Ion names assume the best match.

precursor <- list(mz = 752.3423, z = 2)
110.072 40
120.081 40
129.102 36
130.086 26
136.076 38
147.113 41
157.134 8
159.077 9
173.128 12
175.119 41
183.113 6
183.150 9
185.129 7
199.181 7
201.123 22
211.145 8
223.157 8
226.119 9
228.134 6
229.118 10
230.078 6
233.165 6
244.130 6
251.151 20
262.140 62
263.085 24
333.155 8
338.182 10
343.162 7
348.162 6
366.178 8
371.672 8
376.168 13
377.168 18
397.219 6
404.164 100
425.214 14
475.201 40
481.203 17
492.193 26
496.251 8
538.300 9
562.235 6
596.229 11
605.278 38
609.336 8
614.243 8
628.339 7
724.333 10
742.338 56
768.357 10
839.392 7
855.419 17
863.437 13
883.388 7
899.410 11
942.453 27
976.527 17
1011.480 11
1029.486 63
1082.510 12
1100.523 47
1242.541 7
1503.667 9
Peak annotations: 147.113: y1 +K | 262.140: y2 +D | 377.168: y3 +D | 492.193: y4 +D | 605.278: y5 +L | 742.338: y6 +H | 371.672: y6²⁺ | 855.419: y7 +L | 942.453: y8 +S | 1029.486: y9 +S | 1100.523: y10 +A | 404.164: b3 +C(pyrocam)FL | 475.201: b4 +A | 562.235: b5 +S | 899.410: b8 +SLH | 1242.541: b11 +LDD | 129.102: y1-H2O | 130.086: y1-NH3 | 244.130: y2-H2O | 724.333: y6-H2O | 1011.480: y9-H2O | 1082.510: y10-H2O | 263.085: a2 | 376.168: a3 | 157.134: int(LA-CO) | 159.077: int(AS) | 173.128: int(SL-CO) | 183.113: int(SL-H2O) | 185.129: int(LA) | 201.123: int(SL) | 223.157: int(LH-CO) | 229.118: int(LD) | 251.151: int(LH) | 338.182: int(SLH) | 366.178: int(HLD) | 425.214: int(SSLH) | 481.203: int(HLDD) | 110.072: H immonium | 120.081: F immonium
Peptide matches: {"C(pyrocam)FLASSLHLDDDK": "likely"}

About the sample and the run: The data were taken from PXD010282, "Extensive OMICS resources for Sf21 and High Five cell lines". The study covers Spodoptera frugiperda and Trichoplusia ni. Recorded for this sample: strain: Sf21; material: cells; extract: tryptic peptides, high pH reversed-phase prefractionated; method: MaxQuant Andromeda peak list, HCD FTMS. Protease for the digest: trypsin. These are deconvoluted peaks, so an ion of higher charge, the precursor included, can appear at its 1+ m/z.